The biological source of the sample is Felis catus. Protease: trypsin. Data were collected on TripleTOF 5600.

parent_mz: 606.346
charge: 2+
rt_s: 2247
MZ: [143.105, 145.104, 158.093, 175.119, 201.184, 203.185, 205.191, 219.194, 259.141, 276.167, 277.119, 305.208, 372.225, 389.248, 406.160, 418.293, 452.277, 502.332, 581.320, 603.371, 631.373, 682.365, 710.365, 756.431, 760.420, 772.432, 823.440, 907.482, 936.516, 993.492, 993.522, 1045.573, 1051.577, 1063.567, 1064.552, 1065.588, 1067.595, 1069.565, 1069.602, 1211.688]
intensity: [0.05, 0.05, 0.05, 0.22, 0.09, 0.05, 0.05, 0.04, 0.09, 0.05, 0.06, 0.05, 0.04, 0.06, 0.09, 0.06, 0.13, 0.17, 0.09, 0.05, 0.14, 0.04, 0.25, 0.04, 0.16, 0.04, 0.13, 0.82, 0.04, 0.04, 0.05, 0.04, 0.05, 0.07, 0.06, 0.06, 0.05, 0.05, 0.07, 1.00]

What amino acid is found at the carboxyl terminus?
Arginine, R.

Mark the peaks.
175.119 -> y1+, 276.167 -> y2+, 389.248 -> y3+, 502.332 -> y4+, 631.373 -> y5+, 760.420 -> y6+, 452.277 -> b1+, 581.320 -> b2+, 710.365 -> b3+, 823.440 -> b4+, 936.516 -> b5+, 158.093 -> y1-NH3+, 259.141 -> y2-NH3+, 372.225 -> y3-NH3+, 682.365 -> a3+, 1211.688 -> prec+

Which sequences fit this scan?
[iTRAQ8plex]-FEEILTR (0.99)